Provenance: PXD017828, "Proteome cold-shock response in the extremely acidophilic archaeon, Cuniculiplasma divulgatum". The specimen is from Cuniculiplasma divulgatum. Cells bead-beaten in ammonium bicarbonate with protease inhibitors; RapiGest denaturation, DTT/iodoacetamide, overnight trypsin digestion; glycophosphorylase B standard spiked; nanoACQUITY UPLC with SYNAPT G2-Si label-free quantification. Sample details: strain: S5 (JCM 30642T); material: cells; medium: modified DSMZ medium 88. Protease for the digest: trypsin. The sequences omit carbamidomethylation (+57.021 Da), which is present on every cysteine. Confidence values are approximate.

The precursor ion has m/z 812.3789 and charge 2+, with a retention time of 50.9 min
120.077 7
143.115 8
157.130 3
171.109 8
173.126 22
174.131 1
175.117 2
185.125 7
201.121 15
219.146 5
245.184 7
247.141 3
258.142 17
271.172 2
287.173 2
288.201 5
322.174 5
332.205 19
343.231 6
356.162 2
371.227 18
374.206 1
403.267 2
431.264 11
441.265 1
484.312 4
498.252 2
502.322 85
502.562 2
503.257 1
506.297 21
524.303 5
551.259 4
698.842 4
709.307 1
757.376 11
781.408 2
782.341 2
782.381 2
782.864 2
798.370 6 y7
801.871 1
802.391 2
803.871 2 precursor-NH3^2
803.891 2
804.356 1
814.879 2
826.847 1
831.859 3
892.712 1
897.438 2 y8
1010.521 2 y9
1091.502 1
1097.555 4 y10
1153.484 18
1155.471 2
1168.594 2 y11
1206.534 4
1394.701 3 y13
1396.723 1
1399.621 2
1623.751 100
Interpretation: NDPEASLVSNSDFTK, 0.90
Formula: C68H106N18O28
Precursor error: +0.5 ppm
Explained intensity: 4%
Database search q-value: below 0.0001
Organism: Cuniculiplasma divulgatum
Precursor neutral mass: 1622.743 Da
Order not fixed by the main ion series: N1-D2, P3-E4, S9-K15